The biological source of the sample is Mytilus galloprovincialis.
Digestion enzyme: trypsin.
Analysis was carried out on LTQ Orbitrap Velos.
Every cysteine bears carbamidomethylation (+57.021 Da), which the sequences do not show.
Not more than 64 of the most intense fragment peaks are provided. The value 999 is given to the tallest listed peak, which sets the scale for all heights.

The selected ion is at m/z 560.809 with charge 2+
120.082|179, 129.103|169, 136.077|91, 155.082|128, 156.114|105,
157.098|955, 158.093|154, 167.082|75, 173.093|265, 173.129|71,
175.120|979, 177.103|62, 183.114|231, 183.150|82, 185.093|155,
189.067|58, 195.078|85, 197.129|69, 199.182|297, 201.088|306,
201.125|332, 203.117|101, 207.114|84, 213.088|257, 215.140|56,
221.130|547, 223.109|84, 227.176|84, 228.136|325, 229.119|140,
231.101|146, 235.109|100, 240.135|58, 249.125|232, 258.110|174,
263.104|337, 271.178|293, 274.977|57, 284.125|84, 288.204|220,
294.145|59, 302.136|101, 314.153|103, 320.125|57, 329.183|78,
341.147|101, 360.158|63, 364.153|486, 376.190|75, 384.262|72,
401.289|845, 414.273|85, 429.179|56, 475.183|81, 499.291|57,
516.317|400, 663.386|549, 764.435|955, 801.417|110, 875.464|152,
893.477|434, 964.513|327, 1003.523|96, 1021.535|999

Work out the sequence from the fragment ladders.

Charge 2+ and m/z 560.809 put the neutral mass of the precursor at 1119.603 Da.

In the y series, reading runs from the C-terminus and begins at water plus a proton (19.018):
y1 175.120: +156.102 = R
y2 288.204: +113.084 = L/I
y3 401.289: +113.085 = L/I
y4 516.317: +115.028 = D
y5 663.386: +147.069 = F
y6 764.435: +101.049 = T
y7 893.477: +129.042 = E
y8 964.513: +71.036 = A
y9 1021.535: +57.022 = G
Taking the last y ion from MH+ leaves 99.08 = V

b series, N-terminal end first, starting from the mass of a proton (1.007):
b(n) 157.098: +156.091 = a gap that could be R, or G + V
b(n) 228.136: +71.038 = A

Spectrum assigned to VGAETFDLIR (calc. 1119.592 Da). The mass differences alone cannot distinguish L from I.

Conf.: near certain
Peak identities:
F immonium 120.082
a2 129.103
b2 157.098
y1-17 158.093
int(AE-28) 173.093
y1 175.120
int(LI-28) 199.182
int(AE) 201.088
int(DL-28) 201.125
int(ET-18) 213.088
int(TF-28) 221.130
int(LI) 227.176
b3 228.136
int(DL) 229.119
int(ET) 231.101
int(FD-28) 235.109
int(TF) 249.125
int(GAE) 258.110
int(FD) 263.104
y2-17 271.178
int(AET-18) 284.125
y2 288.204
int(AET) 302.136
int(TFD) 364.153
int(FDL) 376.190
y3-17 384.262
y3 401.289
y4-17 499.291
y4 516.317
y5 663.386
y6 764.435
y7-18 875.464
y7 893.477
y8 964.513
y9-18 1003.523
y9 1021.535